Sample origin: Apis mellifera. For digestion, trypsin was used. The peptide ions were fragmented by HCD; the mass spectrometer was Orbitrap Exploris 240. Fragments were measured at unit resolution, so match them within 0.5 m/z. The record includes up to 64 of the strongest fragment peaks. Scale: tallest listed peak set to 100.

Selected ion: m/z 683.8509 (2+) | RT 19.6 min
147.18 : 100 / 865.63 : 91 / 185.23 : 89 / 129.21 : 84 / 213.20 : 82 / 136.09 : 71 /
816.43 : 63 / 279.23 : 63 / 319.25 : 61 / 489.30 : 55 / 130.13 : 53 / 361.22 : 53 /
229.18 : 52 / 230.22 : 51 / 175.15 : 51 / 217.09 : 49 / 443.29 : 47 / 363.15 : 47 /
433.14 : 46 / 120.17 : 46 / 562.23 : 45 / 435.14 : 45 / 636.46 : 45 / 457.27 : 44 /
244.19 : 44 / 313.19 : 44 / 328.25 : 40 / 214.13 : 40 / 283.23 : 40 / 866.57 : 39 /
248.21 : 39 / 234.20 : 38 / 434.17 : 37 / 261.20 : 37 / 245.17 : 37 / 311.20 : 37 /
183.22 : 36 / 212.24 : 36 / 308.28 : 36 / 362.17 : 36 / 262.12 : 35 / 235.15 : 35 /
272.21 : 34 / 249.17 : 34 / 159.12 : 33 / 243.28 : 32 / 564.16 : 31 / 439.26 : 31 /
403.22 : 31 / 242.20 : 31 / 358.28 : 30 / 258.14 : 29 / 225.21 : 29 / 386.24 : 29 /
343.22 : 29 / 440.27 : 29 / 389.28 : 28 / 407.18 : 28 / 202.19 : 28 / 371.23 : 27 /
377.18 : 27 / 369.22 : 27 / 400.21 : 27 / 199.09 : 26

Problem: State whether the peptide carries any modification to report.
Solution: The answer is no.

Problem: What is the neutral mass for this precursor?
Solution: 1365.687 Da, which is the difference m/z − 1.00728 multiplied by 2.

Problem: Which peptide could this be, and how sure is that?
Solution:
#1 SSNNVTQFGIATK (0.99)

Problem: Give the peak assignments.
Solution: {"120.17": "imm. F", "129.21": "y1-H2O", "147.18": "y1 or a2", "175.15": "b2", "248.21": "y2", "261.20": "a3", "319.25": "y3", "386.24": "b4-NH3", "403.22": "b4", "489.30": "y5", "636.46": "y6", "865.63": "y8", "866.57": "y8 isotope"}

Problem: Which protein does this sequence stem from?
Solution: Voltage-dependent anion-selective channel (551325, A0A7M7TFT7), residues 212 to 224.

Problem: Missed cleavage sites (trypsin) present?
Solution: Missed cleavages: none.

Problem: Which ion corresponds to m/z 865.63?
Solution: The peak at m/z 865.63 is assigned to y8, which represents the last 8 residues (TQFGIATK), charge 1+.